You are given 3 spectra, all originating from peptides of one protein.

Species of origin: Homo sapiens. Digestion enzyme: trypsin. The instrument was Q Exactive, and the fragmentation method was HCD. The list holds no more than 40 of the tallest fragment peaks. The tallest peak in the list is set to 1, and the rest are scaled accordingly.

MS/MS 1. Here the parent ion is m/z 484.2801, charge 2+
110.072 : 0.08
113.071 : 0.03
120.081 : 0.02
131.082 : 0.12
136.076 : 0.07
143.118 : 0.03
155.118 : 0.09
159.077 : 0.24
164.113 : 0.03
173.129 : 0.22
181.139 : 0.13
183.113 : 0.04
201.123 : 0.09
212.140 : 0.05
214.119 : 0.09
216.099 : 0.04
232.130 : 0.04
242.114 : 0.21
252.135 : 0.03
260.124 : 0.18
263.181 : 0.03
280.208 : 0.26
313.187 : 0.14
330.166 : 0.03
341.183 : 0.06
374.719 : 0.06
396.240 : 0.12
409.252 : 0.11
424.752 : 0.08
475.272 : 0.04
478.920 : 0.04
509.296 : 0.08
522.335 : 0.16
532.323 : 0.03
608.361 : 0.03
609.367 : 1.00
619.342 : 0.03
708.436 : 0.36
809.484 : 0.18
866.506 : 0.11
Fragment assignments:
181.14 → y_1+
280.21 → y_2+
409.25 → y_3+
522.34 → y_4+
609.37 → y_5+
708.44 → y_6+
809.48 → y_7+
866.51 → y_8+
159.08 → b_2+
260.12 → b_3+
164.11 → y_1-NH3+
263.18 → y_2-NH3+
396.24 → y_7-H2O++
424.75 → y_8-H2O++
242.11 → b_3-H2O+
341.18 → b_4-H2O+
131.08 → a_2+
232.13 → a_3+
475.27 → parent-H2O++
173.13 → int(TV-CO)
183.11 → int(TV-H2O)
201.12 → int(TV)
330.17 → int(SLE)
Suggested sequence: TGTVSLEVR[Label:13C(6)]
Est. probability: 0.99

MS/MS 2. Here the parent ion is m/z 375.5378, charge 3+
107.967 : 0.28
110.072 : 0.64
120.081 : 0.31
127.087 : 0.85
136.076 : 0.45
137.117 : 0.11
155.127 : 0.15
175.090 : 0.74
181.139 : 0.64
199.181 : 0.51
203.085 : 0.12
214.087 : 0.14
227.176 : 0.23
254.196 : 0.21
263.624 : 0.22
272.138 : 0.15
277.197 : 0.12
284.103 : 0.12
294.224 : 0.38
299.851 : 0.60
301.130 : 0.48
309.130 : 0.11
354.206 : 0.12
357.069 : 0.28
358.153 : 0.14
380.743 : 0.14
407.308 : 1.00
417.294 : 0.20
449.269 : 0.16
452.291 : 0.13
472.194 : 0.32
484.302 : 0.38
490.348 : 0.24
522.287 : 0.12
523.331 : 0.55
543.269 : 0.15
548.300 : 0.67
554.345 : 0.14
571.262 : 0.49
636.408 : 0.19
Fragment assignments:
181.14 → y_1+
294.22 → y_2+
407.31 → y_3+
554.35 → y_4+
301.13 → b_2+
358.15 → b_3+
472.19 → b_4+
571.26 → b_5+
277.20 → y_2-NH3+
490.35 → y_4-CH4SO+
543.27 → a_5+
354.21 → parent-CH4SO+++
309.13 → int(HGN)
110.07 → immonium H
136.08 → immonium Y
Suggested sequence: YHGNVM[Oxidation]LLR[Label:13C(6)]
Est. probability: 0.99

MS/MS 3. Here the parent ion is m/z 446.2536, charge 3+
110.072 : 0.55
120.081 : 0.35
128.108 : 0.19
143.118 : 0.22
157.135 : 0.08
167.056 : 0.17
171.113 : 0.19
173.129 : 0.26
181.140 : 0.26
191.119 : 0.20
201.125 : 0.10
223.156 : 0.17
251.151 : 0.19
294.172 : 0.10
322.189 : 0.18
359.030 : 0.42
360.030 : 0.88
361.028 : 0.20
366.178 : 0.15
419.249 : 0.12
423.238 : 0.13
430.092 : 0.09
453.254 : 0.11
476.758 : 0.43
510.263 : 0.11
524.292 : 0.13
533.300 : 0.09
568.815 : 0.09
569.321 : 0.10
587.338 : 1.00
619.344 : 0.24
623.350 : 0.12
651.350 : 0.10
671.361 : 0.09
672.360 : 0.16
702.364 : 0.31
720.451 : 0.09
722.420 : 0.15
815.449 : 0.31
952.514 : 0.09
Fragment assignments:
181.14 → y_1+
419.25 → y_3+
587.34 → y_5+
294.17 → y_5++
702.36 → y_6+
815.45 → y_7+
952.51 → y_8+
476.76 → y_8++
533.30 → y_9++
568.82 → y_10++
619.34 → y_11++
201.13 → b_2+
569.32 → y_5-H2O+
524.29 → y_9-H2O++
173.13 → a_2+
223.16 → int(IH-CO)
251.15 → int(IH)
322.19 → int(AIH)
366.18 → int(HID)
423.24 → int(TAIH)
110.07 → immonium H
Suggested sequence: VTAIHIDPATHR[Label:13C(6)]
Est. probability: 0.99

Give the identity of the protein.
Fatty acid synthase (FASN, P49327).